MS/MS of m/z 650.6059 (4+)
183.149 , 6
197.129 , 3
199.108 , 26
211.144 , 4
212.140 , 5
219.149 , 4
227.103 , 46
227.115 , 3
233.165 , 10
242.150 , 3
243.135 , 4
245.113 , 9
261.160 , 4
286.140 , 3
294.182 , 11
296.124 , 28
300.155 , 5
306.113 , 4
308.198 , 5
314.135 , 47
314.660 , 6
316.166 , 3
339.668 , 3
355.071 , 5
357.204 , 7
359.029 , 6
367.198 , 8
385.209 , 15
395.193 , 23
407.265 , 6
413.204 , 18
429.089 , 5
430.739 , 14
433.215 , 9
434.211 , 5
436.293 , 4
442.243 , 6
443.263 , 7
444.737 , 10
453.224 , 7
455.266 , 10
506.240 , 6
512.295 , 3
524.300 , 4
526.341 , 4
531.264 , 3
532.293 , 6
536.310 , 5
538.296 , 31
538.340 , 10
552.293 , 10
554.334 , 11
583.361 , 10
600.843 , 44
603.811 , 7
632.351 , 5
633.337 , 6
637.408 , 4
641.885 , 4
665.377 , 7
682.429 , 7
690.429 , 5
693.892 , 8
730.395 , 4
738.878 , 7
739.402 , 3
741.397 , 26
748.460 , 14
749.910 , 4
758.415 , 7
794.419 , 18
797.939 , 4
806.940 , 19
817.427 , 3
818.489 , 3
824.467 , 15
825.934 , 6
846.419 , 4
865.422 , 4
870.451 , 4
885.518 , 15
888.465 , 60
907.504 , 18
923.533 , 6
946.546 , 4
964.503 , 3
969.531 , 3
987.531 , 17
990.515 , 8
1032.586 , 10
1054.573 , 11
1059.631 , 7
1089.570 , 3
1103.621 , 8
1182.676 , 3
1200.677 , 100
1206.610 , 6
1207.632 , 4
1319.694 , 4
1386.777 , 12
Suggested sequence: ASM(+15.99)KPPLFVPESVPAFHVLELFK
Confidence: 0.99
Also possible: none found
Formula: C125H191N27O31S | Monoisotopic mass: 2598.3920 Da | Mass error: +1.0 ppm | Backbone bonds with an ion: 17 of 22 | Protein match: CBS domain protein (CT2000, Q8KAZ8) | Protein positions: 286-308 | Neutral mass: 2598.394 Da
Assigned peaks:
mz,ion
1200.677,y10
888.465,b8
314.135,internal-PES
227.103,internal-PE
600.843,y10^2
538.296,y14^3
296.124,internal-PES-H2O
741.397,b7
199.108,internal-PE-CO
806.940,y14^2
413.204,internal-VPES
987.531,b9
824.467,b8-CH4SO
885.518,y7
748.460,y6
1386.777,y12
554.334,internal-PPLFV
294.182,y2
233.165,internal-LF-CO
444.737,b8^2
1032.586,y8
455.266,internal-PPLF
552.293,internal-PAFHV
1103.621,y9
693.892,y12^2
453.224,internal-PAFH
758.415,y13^2
665.377,internal-PAFHVL
443.263,y7^2
314.660,b6^2
923.533,b9-CH4SO
183.149,internal-PL-CO
407.265,y3
434.211,b4
308.198,internal-PPL
536.310,y4
306.113,b3
243.135,internal-LE
797.939,y14-H2O^2
870.451,b8-H2O
436.293,internal-KPPL
261.160,internal-LF
211.144,internal-PL
197.129,internal-VP
531.264,b5
316.166,internal-PAF
1182.676,y10-H2O
969.531,b9-H2O

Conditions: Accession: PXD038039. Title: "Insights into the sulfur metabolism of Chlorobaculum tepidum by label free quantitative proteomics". Derived from Chlorobaculum tepidum TLS. Experimental condition: material: whole cell lysate; time: 40 hours post incubation. Digestion protease: trypsin. MS/MS fragmentation: HCD.